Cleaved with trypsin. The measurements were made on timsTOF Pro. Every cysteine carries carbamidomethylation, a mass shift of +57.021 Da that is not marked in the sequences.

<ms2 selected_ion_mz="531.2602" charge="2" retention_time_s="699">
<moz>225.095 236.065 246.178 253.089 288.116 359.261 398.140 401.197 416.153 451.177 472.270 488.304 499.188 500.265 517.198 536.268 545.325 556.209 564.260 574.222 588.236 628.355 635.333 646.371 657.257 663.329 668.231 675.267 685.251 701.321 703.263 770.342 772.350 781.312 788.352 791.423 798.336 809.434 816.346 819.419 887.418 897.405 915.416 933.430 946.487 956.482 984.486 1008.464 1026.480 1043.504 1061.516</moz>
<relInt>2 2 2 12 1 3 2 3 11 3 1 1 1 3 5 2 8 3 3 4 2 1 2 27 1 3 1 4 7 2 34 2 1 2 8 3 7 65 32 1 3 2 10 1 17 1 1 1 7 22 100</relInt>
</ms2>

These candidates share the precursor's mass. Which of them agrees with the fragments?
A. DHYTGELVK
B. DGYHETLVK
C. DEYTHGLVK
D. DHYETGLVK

A, DHYTGELVK. Counting the matched b and y ions gives 14 for A, 6 for B, 6 for C and 10 for D.

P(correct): 99%
Peak labels: 225.095 a2; 246.178 y2; 253.089 b2; 288.116 int TGE; 359.261 y3; 398.140 b3-H2O; 401.197 int TGEL; 416.153 b3; 451.177 int YTGE; 488.304 y4; 499.188 b4-H2O; 517.198 b4; 545.325 y5; 556.209 b5-H2O; 574.222 b5; 628.355 y6-H2O; 646.371 y6; 675.267 a6; 685.251 b6-H2O; 703.263 b6; 788.352 a7; 791.423 y7-H2O; 798.336 b7-H2O; 809.434 y7; 816.346 b7; 887.418 a8; 897.405 b8-H2O; 915.416 b8; 946.487 y8; 1061.516 p